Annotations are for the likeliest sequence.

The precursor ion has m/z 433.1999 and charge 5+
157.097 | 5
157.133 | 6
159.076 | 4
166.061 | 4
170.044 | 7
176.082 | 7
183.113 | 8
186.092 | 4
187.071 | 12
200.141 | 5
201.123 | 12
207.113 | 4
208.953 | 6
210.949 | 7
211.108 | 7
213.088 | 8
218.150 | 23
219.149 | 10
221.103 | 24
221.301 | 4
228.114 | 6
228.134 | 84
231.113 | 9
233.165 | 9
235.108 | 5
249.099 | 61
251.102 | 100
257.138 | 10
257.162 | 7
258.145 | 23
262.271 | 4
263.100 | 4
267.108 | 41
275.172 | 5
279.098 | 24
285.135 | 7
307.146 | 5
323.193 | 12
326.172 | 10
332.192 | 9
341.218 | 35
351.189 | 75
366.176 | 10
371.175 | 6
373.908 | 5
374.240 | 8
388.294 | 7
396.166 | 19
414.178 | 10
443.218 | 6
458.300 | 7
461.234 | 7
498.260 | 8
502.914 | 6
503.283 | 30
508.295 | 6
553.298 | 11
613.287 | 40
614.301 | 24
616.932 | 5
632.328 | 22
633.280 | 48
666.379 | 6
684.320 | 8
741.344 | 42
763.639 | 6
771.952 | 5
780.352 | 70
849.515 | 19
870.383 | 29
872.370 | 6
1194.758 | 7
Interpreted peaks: 218.150 y2 +AK, 332.192 y3 +N, 461.234 y4 +E, 633.280 y6 +GD, 780.352 y7 +F, 351.189 b3 +RGH, 498.260 b4 +F, 613.287 b5 +D, 307.146 b5 2+, 684.320 b6 +A, 741.344 b7 +G, 371.175 b7 2+, 870.383 b8 +E, 200.141 y2-H2O, 201.123 y2-NH3, 323.193 a3, 366.176 internal VEH, 396.166 internal EHF-H2O, 414.178 internal EHF
What it could be: {"RGHFDAGEFVEHFGDENAK": 0.99}
Matched intensity: 37%; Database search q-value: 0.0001; Precursor neutral mass: 2160.963 Da; Order not shown by the fragments: R1-H3, F9-H12, G14-D15, A18-K19
Probable co-eluting peptide: VQIPDLEEVQK (3+), giving 228.134 b2, 275.172 y2, 341.218 b3, 374.240 y3, 503.283 y4, 553.298 b5, 632.328 y5, 666.379 b6

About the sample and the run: The sample: organism: Helicobacter pylori. Protease: trypsin.